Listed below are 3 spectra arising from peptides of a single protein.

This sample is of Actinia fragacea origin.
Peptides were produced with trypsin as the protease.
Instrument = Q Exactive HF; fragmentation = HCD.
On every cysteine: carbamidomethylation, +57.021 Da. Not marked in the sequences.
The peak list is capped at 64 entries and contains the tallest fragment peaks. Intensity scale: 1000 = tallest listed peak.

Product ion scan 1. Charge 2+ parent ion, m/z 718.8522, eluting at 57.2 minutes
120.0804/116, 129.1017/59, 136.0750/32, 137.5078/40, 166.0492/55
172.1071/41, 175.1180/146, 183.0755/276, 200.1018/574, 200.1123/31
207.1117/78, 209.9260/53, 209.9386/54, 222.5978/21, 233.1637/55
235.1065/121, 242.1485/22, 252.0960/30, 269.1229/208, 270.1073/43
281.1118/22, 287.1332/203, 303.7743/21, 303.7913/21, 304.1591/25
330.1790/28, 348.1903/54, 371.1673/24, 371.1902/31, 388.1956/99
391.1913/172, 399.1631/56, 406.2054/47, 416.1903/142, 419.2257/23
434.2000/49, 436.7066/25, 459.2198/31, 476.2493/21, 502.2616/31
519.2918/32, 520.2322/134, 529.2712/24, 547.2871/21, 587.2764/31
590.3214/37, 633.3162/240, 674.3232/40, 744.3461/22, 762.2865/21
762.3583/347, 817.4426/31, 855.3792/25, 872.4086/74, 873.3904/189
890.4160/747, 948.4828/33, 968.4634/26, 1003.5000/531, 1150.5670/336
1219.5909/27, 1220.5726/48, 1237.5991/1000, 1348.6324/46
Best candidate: AQSFIQELESER
Est. probability: 99%
Not ruled out: none close
Peak assignments: 1237.5991 y10, 890.4160 y7, 200.1018 b2, 1003.5000 y8, 762.3583 y6, 1150.5670 y9, 183.0755 b2-17, 633.3162 y5, 269.1229 b3-18, 287.1332 b3, 873.3904 y7-17, 391.1913 y3, 175.1180 y1, 416.1903 b4-18, 520.2322 y4, 235.1065 int SF, 120.0804 Imm-F, 207.1117 int SF-28, 872.4086 y7-18, 348.1903 int SFI, 434.2000 b4, 1220.5726 y10-17, 406.2054 a4, 1348.6324 y11-17, 270.1073 b3-17, 172.1071 a2, 674.3232 y11-18(2+), 519.2918 a5, 371.1902 int IQE, 330.1790 int SFI-18, 1219.5909 y10-18, 436.7066 y7-18(2+), 304.1591 y2, 529.2712 b5-18, 744.3461 y6-18, 242.1485 int IQ, 476.2493 int QSFI, 547.2871 b5

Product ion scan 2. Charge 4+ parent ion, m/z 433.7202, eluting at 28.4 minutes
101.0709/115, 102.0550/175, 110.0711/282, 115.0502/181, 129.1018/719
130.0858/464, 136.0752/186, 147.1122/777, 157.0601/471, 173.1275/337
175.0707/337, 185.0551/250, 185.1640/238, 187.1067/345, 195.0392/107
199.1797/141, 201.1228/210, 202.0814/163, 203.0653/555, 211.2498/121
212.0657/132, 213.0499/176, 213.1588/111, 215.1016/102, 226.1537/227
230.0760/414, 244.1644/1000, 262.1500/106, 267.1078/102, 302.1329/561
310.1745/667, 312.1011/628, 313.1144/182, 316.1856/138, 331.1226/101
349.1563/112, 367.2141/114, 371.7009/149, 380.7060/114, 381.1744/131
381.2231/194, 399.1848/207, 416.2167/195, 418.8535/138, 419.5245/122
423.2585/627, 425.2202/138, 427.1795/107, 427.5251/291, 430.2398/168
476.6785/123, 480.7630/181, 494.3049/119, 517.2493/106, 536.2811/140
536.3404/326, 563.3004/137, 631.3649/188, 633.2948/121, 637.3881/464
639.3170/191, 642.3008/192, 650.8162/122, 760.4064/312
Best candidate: SDVLDNQTVEHLHPK
Est. probability: 99%
Not ruled out: none close
Peak assignments: 244.1644 y2, 147.1122 y1, 129.1018 y1-18, 302.1329 b3, 203.0653 b2, 130.0858 y1-17, 175.0707 a2, 760.4064 y6, 110.0711 Imm-H, 185.0551 b2-18, 226.1537 y2-18, 381.2231 y3, 631.3649 y5, 480.7630 y8(2+), 102.0550 Imm-E, 430.2398 y7(2+), 371.7009 y6-18(2+), 536.2811 y9-17(2+), 316.1856 y5(2+), 650.8162 y11-17(2+), 494.3049 y4, 101.0709 Imm-Q, 380.7060 y6(2+), 517.2493 int EHLH

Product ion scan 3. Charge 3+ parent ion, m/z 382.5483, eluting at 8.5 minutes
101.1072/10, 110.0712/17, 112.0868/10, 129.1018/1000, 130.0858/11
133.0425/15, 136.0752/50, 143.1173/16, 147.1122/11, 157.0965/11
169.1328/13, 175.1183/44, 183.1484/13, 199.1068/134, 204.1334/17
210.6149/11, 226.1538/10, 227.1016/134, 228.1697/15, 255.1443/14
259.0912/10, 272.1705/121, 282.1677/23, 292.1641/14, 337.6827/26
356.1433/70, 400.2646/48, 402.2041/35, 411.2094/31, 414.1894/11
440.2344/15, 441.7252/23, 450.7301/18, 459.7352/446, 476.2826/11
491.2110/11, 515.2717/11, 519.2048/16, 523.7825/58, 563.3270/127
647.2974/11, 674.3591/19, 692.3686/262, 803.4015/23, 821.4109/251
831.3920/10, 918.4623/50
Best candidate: VKPEEYKPR
Est. probability: 99%
Not ruled out: none close
Peak assignments: 459.7352 y7(2+), 692.3686 y5, 821.4109 y6, 227.1016 int PE, 199.1068 int PE-28, 563.3270 y4, 272.1705 y2, 356.1433 int PEE, 523.7825 y8(2+), 918.4623 y7, 136.0752 Imm-Y, 400.2646 y3, 175.1183 y1, 402.2041 y6-18(2+), 411.2094 y6(2+), 337.6827 y5-18(2+), 803.4015 y6-18, 282.1677 y4(2+), 674.3591 y5-18, 450.7301 y7-18(2+), 519.2048 int PEEY, 228.1697 b2, 255.1443 y2-17, 292.1641 int YK, 515.2717 y8-17(2+), 647.2974 int PEEYK, 101.1072 Imm-K, 226.1538 int KP, 112.0868 Imm-R-17, 259.0912 int EE

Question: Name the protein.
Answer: Gelsolin-like protein 1 isoform X1 (LOC116300252, A0A6P8IE70, Actinia tenebrosa).

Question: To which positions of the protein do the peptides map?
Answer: VKPEEYKPR (160-168), AQSFIQELESER (221-232), SDVLDNQTVEHLHPK (238-252).

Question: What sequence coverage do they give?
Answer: 36 of 369 amino acid residues (10%).